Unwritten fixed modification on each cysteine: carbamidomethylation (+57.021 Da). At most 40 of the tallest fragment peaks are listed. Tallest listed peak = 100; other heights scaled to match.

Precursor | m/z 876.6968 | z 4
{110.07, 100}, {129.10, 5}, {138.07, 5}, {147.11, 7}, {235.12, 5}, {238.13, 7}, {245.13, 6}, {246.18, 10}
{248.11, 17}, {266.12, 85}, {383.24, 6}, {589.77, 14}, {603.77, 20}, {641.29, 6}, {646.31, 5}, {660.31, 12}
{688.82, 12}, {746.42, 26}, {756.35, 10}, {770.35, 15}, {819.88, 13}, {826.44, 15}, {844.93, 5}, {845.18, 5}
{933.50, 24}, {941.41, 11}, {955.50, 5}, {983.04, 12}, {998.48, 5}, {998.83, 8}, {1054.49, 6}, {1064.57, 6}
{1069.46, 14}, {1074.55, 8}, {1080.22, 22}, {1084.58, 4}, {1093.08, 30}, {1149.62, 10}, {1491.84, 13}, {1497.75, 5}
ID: AGHPFMWNQHLGYVLTCPSNLGTGLRGGVHVK (0.90)
Chemical formula: C157H239N47O41S2; Theoretical neutral mass: 3502.7503 Da; Precursor error: +2.2 ppm; Intensity explained: 87%; Cleavages seen: 14 of 31; Taxon: Homo sapiens; Observed mass: 3502.758 Da; Order taken from the database: A1-H3, P4-M6, W7-N8, L15-T16, P18-V29
Marked peaks:
m/z 147.11: y1
m/z 246.18: y2
m/z 383.24: y3
m/z 1491.84: y15
m/z 746.42: y15^2
m/z 826.44: y16^2
m/z 933.50: y18^2
m/z 983.04: y19^2
m/z 1064.57: y20^2
m/z 1093.08: y21^2
m/z 1149.62: y22^2
m/z 1080.22: y29^3
m/z 266.12: b3
m/z 641.29: b6
m/z 941.41: b8
m/z 1069.46: b9
m/z 603.77: b10^2
m/z 660.31: b11^2
m/z 688.82: b12^2
m/z 770.35: b13^2
m/z 819.88: b14^2
m/z 129.10: y1-18
m/z 1084.58: y21-17^2
m/z 248.11: b3-18
m/z 238.13: a3
m/z 235.12: int. HP
m/z 245.13: int. PF
m/z 110.07: immonium H

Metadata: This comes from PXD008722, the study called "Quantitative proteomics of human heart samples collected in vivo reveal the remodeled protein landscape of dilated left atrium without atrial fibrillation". The sample comes from Homo sapiens. Experimental condition: material: right atrium biopsy; clinical group: mitral valve regurgitation; fraction: 7. Protease for the digest: trypsin. The instrument was Q Exactive, and the fragmentation method was HCD.